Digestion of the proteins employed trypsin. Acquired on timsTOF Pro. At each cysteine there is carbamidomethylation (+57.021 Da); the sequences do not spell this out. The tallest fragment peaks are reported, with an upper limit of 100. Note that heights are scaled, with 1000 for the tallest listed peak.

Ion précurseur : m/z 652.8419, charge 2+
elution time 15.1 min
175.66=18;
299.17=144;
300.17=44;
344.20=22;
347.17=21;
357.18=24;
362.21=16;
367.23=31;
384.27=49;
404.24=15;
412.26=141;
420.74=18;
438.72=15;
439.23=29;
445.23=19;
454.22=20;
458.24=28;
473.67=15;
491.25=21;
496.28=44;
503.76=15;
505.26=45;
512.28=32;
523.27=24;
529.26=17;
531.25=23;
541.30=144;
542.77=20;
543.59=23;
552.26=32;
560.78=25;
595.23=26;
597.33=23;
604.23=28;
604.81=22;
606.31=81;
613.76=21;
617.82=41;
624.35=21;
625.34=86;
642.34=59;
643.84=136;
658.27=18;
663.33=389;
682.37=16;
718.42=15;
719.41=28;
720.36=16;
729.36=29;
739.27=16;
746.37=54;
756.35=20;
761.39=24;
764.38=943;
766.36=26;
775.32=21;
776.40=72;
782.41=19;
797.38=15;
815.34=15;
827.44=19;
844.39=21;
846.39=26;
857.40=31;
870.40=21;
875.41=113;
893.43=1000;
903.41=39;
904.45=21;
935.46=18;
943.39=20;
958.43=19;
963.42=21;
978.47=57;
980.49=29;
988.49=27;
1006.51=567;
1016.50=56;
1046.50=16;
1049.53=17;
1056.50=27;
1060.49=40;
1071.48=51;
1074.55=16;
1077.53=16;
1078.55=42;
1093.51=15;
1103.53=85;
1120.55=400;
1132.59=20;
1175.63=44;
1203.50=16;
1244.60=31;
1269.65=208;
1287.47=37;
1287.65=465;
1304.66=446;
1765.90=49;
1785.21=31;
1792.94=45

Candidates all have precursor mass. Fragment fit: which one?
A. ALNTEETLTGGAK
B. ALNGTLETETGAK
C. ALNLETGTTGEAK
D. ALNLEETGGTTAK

(C)

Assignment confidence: 0.99
What each peak is:
505.26: y5+
606.31: y6+
663.33: y7+
764.38: y8+
893.43: y9+
1006.51: y10+
1120.55: y11+
560.78: y11++
299.17: b3+
412.26: b4+
541.30: b5+
642.34: b6+
746.37: y8-H2O+
875.41: y9-H2O+
988.49: y10-H2O+
1103.53: y11-NH3+
552.26: y11-NH3++
782.41: b8-H2O+
643.84: prec-H2O++
357.18: NLE internal